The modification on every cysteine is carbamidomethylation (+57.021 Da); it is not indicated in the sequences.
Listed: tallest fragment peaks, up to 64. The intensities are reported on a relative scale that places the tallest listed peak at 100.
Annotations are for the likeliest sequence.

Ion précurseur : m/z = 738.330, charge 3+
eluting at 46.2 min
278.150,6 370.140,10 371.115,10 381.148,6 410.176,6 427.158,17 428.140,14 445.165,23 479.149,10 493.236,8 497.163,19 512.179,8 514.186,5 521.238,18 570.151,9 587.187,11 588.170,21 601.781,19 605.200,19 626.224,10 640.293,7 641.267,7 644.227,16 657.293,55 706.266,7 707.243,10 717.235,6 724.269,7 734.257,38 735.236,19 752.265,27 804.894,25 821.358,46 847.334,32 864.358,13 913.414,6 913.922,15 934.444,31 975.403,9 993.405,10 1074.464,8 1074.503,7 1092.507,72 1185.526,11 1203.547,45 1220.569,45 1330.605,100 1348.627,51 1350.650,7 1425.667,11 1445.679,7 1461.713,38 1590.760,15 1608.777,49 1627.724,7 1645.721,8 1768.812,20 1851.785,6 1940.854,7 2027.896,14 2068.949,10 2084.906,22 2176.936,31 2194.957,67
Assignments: 278.150 [y2+], 521.238 [y4+], 821.358 [y6+], 934.444 [y7+], 1092.507 [y9+], 1220.569 [y10+], 1348.627 [y11+], 1461.713 [y12+], 1608.777 [y13+], 804.894 [y13++], 1768.812 [y14+], 913.414 [y15++], 1940.854 [y16+], 2027.896 [y17+], 2084.906 [y18+], 445.165 [b5+], 605.200 [b6+], 752.265 [b7+], 993.405 [b9+], 640.293 [y5-H2O+], 641.267 [y5-NH3+], 1074.503 [y9-H2O+], 1203.547 [y10-NH3+], 601.781 [y10-H2O++], 1330.605 [y11-H2O+], 1590.760 [y13-H2O+], 370.140 [b4-H2O+], 371.115 [b4-NH3+], 427.158 [b5-H2O+], 428.140 [b5-NH3+], 587.187 [b6-H2O+], 588.170 [b6-NH3+], 734.257 [b7-H2O+], 735.236 [b7-NH3+], 847.334 [b8-H2O+], 975.403 [b9-H2O+], 724.269 [a7+], 381.148 [internal HNE]
Assignment: QGSDGCFIQQGTLYHNEMK, 99%
Chemical formula: C93H141N27O32S2; Monoisotopic mass: 2211.9677 Da; Order not shown by the fragments: G11-T12, Y14-H15, N16-E17, M18-K19

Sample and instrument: Digested with trypsin. Spectra from timsTOF Pro.